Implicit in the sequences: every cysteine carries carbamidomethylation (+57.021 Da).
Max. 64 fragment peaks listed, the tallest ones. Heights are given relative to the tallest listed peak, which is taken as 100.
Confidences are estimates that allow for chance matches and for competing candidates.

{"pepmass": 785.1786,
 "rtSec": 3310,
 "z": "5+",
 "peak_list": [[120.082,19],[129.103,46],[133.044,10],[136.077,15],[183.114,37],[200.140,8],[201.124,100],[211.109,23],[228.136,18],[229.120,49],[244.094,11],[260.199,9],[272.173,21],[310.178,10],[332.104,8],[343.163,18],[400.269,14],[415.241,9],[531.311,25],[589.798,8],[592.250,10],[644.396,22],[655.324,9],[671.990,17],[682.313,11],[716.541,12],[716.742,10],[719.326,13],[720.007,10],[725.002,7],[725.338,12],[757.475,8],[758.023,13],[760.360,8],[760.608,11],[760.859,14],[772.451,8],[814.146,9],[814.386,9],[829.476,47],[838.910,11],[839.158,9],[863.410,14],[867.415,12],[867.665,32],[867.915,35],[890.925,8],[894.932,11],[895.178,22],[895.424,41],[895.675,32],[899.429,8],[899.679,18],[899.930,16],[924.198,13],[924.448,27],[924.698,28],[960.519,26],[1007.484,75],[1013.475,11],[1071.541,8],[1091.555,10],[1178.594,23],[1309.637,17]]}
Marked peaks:
272.173 → y2 +PR
400.269 → y3 +K
531.311 → y4 +M
644.396 → y5 +L
772.451 → y6 +Q
829.476 → y7 +G
415.241 → y7^2+
960.519 → y8 +M
1091.555 → y9 +M
1178.594 → y10 +S
589.798 → y10^2+
1309.637 → y11 +M
655.324 → y11^2+
894.932 → y16^2+
1007.484 → y18^2+ +PQ
671.990 → y18^3+
1071.541 → y19^2+ +K
1013.475 → y27^3+
229.120 → b2 +EV
890.925 → b16^2+
760.859 → y13-NH3^2+
211.109 → b2-H2O
310.178 → b3-H2O
201.124 → a2
200.140 → int. AK
228.136 → int. VQ
244.094 → int. QD
343.163 → int. VQD
592.250 → int. PQGGHD
133.044 → immonium C(cam)
Ranked matches: {"EVVQDVTLHDLDCANAKPQGGHDIMSMMGQLMKPR": "probable, 90%"}
Chemical formula: C163H269N49O53S5 | Monoisotopic mass: 3920.8464 Da | Error: +2.6 ppm | Taxon: Trichoplusia ni | Precursor neutral mass: 3920.857 Da | Order not shown by the fragments: E1-V2, V3-L8, H9-A16, P18-Q19, G20-I24, P34-R35

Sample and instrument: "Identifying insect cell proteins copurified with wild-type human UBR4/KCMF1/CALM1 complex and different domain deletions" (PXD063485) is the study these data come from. The sample analysed here came from Trichoplusia ni. Sample details: strain: High Five cells; material: purified recombinant human UBR4/KCMF1/CALM1 complex with copurified insect proteins; extract: HisTrap affinity and size-exclusion purification. The proteins underwent trypsin digestion. Fragmentation: HCD; instrument: Orbitrap Exploris 480.